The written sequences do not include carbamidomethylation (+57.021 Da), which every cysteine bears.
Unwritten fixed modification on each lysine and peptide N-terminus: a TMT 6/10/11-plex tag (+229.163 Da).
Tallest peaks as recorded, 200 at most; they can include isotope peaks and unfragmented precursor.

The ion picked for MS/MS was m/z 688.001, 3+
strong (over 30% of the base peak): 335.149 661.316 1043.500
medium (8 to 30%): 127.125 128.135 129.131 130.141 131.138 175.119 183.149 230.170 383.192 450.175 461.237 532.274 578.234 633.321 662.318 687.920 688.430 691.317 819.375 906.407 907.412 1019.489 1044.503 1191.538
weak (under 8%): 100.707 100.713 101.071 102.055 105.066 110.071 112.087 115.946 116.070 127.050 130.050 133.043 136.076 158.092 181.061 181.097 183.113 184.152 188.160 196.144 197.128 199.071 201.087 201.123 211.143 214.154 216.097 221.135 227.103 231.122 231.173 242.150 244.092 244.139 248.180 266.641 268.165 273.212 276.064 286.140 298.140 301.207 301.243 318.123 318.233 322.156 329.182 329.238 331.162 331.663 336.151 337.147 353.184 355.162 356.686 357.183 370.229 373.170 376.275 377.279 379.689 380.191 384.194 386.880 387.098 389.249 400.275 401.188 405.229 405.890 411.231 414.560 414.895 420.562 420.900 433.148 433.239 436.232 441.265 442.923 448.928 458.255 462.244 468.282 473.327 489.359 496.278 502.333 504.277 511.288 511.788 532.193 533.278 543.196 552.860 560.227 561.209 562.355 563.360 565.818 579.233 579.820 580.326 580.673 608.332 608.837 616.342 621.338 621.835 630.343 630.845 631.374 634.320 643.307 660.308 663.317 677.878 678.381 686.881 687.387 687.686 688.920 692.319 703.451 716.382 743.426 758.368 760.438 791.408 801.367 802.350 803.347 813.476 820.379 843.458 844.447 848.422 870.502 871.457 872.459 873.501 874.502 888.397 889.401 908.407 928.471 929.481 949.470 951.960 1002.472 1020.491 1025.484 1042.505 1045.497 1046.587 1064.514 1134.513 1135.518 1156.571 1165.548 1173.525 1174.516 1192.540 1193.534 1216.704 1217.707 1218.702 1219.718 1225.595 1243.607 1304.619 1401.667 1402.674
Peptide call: ACAEPLGDLSQLQDCR 99%
Molecular formula: C81[13C]4H141N24[15N]O30S2
Theoretical neutral mass: 2060.9822 Da
Matched intensity: 73%
Cleavages seen: 15 of 15
Residues whose order the peaks leave open: none
Assignments: y1 175.119 | y2 335.149 | y3 450.175 | y4 578.234 | y5 691.317 | y6 819.375 | y7 906.407 | y8 1019.489 | y9 1134.513 | y10 1191.538 | y11 1304.619 | y12 1401.667 | b1 301.207 | b2 461.237 | b3 532.274 | b4 661.316 | b5 758.368 | b6 871.457 | b7 928.471 | b8 1043.500 | b10 1243.607 | y1-NH3 158.092 | y2-NH3 318.123 | y3-NH3 433.148 | y4-H2O 560.227 | y4-NH3 561.209 | y6-NH3 802.350 | y6-H2O++ 401.188 | y7-H2O 888.397 | y8-NH3 1002.472 | y10-H2O 1173.525 | y10-NH3 1174.516 | b4-H2O 643.307 | b8-H2O 1025.484 | b10-H2O 1225.595 | a1 273.212 | a2 433.239 | a3 504.277 | a4 633.321 | a6 843.458 | internal LS-H2O 183.113 | internal PL-CO 183.149 | internal AE 201.087 | internal LS 201.123 | internal PL 211.143 | internal QL-CO 214.154 | internal SQ 216.097 | internal EP 227.103 | internal QL 242.150 | internal QD 244.092 | internal PLG 268.165 | internal DC 276.064 | internal LGD 286.140 | internal AEP 298.140 | internal LSQ 329.182 | internal GDLS 373.170 | internal PLGD 383.192 | internal PLGDL 496.278 | Q immonium 101.071 | E immonium 102.055 | R-NH3 immonium 112.087 | C(cam) immonium 133.043 | cleaved tag 230.170 | tag reporter 127.125 | tag reporter 128.135 | tag reporter 129.131 | tag reporter 130.141 | tag reporter 131.138 | internal PL-CO isotope 184.152 | cleaved tag isotope 231.173 | y2 isotope 336.151 | internal PLGD isotope 384.194 | b2 isotope 462.244 | b3 isotope 533.278 | y4 isotope 579.233 | a4 isotope 634.320 | b4 isotope 662.318 | b4 2nd isotope 663.317 | y5 isotope 692.319 | y6-NH3 isotope 803.347 | y6 isotope 820.379 | b6 isotope 872.459 | y7 isotope 907.412 | b7 isotope 929.481 | y8 isotope 1020.491 | b8 isotope 1044.503 | y9 isotope 1135.518 | y10 isotope 1192.540 | y10 2nd isotope 1193.534 | y12 isotope 1402.674

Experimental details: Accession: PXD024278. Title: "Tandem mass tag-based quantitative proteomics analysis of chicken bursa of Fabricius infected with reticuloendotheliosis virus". In terms of species, the sample is from Gallus gallus. Bursa ground in liquid nitrogen, TCA/acetone precipitation, SDS lysis, trypsin digestion, TMT labelling and pooling, high-pH reversed-phase fractionation into 6 fractions; nanoLC (EASY-nLC 1000) Q Exactive Plus DDA. Conditions of this sample: strain: specific-pathogen-free chicken; material: bursa of Fabricius; fraction: 5. Digested with trypsin. Recorded with HCD fragmentation (instrument: Q Exactive Plus).